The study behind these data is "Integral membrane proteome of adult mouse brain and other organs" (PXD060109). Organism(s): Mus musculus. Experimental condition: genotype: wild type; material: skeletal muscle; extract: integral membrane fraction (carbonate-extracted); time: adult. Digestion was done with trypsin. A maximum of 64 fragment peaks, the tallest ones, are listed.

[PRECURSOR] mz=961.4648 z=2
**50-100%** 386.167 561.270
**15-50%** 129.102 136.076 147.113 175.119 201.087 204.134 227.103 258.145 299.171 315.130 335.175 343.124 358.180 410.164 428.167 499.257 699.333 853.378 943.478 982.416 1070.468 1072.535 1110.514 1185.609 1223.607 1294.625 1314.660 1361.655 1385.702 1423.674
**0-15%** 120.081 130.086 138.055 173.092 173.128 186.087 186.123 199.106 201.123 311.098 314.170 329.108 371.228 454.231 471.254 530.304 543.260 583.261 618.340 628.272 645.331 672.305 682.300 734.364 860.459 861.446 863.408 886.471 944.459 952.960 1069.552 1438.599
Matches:
- AENAIEALKEYEPEMGK (99%)
Chemical formula: C83H132N20O30S
Calculated mass: 1920.9139 Da
Error: +0.6 ppm
Bonds covered: 13 of 16
Measured neutral mass: 1920.915 Da
Peptide ends: one end was not made by the enzyme
Stretches of unproven order: A1-E2, Y11-E12, P13-E14
Interpreted peaks: 129.10 is y1-H2O, 130.09 is y1-NH3, 136.08 is Imm-Y, 147.11 is y1, 173.09 is a2, 186.09 is int NA, 186.12 is y2-H2O, 199.11 is int EP-CO, 201.09 is b2, 204.13 is y2, 227.10 is int EP, 258.15 is int KE, 299.17 is int NAI, 314.17 is int AIE, 315.13 is b3, 335.18 is y3, 371.23 is int LKE, 386.17 is b4, 471.25 is a5, 499.26 is b5, 543.26 is y5-H2O, 561.27 is y5, 672.31 is y6-H2O, 682.30 is b7-NH3, 699.33 is b7, 853.38 is y7, 952.96 is p-NH3++, 982.42 is y8, 1069.55 is b10, 1110.51 is y9, 1223.61 is y10, 1294.63 is y11, 1361.66 is b12, 1423.67 is y12